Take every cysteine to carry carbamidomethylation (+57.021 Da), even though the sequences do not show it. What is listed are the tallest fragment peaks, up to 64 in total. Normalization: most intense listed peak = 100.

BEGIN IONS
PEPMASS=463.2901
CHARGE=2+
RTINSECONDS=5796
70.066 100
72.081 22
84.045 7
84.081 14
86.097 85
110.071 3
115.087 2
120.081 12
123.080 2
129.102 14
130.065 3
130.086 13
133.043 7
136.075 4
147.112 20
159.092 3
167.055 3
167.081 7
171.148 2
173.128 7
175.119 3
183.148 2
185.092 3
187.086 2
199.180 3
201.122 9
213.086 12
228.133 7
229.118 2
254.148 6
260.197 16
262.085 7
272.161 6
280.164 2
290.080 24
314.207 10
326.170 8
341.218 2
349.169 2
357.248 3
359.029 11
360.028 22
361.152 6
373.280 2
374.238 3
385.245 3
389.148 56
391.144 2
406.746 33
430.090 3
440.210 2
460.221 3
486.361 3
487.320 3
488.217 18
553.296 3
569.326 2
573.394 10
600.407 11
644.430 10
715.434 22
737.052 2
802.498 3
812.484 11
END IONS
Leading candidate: LPDLLNIK
Confidence: 99%
Monoisotopic mass: 924.5644 Da; Precursor error: +1.3 ppm; Explained intensity: 56%; Backbone bonds with an ion: 7 of 7; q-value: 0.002; Stretches of unproven order: none
Ions assigned: 147.112: y1, 260.197: y2, 374.238: y3, 487.320: y4, 600.407: y5, 715.434: y6, 812.484: y7, 406.746: y7++, 326.170: b3, 129.102: y1-H2O, 130.086: y1-NH3, 183.148: a2, 185.092: internal-PD-CO, 201.122: internal-DL-CO, 213.086: internal-PD, 228.133: internal-LN, 229.118: internal-DL, 341.218: internal-LLN, 553.296: internal-PDLLN, 70.066: imm(P), 84.081: imm(K-NH3), 86.097: imm(L/I)

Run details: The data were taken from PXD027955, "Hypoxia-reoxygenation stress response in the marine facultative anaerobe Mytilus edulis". The analysed material came from Mytilus edulis. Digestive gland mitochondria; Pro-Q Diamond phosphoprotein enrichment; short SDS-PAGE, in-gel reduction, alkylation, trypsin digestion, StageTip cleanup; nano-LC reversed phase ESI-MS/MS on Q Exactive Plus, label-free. Sample conditions: material: digestive gland mitochondria; extract: phosphoprotein enrichment; treatment: hypoxia-reoxygenation (10 min anoxia, 15 min reoxygenation). The protease used was trypsin.